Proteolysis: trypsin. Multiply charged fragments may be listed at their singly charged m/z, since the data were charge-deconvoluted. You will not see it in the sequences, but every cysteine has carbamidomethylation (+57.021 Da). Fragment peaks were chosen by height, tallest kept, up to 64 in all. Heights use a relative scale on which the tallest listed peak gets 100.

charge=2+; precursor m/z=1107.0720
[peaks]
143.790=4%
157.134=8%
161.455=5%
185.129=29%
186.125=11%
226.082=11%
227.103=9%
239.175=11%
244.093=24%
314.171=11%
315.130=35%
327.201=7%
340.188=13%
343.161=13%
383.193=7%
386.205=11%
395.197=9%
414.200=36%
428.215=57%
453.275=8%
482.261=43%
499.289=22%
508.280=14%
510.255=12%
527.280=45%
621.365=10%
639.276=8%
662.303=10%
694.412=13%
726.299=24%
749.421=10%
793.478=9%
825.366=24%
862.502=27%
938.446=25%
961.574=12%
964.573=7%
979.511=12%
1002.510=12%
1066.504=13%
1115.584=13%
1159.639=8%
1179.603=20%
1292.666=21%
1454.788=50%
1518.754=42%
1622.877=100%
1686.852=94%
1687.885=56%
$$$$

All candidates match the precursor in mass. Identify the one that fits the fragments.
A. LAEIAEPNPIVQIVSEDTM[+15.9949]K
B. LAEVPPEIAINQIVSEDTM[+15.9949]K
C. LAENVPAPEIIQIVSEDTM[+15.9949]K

C.

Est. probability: 0.99
Peak identities:
  395.20 y3
  639.28 y5
  726.30 y6
  825.37 y7
  938.45 y8
  1066.50 y9
  1179.60 y10
  1292.67 y11
  1518.75 y13
  1686.85 y15
  185.13 b2
  314.17 b3
  428.22 b4
  527.28 b5
  662.30 y6-CH4SO
  1002.51 y9-CH4SO
  510.26 b5-NH3
  157.13 a2
  499.29 a5
  226.08 internal EN-H2O
  227.10 internal PE
  244.09 internal EN
  315.13 internal AEN
  340.19 internal PEI
  343.16 internal ENV
  414.20 internal AENV
  508.28 internal PAPEI
  621.37 internal PAPEII
  694.41 internal PEIIQI